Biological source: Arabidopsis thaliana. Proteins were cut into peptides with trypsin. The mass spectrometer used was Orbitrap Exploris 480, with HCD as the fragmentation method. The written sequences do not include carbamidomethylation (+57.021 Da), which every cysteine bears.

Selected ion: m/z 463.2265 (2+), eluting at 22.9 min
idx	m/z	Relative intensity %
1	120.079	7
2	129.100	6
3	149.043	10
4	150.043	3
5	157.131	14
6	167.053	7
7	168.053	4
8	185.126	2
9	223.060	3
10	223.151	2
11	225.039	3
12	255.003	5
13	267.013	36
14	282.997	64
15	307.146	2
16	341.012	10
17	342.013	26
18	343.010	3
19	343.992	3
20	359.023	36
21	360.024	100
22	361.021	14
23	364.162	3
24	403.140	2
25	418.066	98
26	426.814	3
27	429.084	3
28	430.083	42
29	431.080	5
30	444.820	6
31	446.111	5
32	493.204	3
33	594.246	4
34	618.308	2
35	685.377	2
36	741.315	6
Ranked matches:
  AIFTEGCK (prob. 90%)
Elemental formula: C40H64N10O13S
Calculated mass: 924.4375 Da
Precursor error: +1.0 ppm
Intensity explained: 9%
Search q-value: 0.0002
Order not fixed by the main ion series: A1-I2, C7-K8
Labelled peaks: 120.079 -> immonium F; 129.100 -> y1-H2O; 157.131 -> a2; 185.126 -> b2; 307.146 -> y2; 364.162 -> y3; 493.204 -> y4; 594.246 -> y5; 741.315 -> y6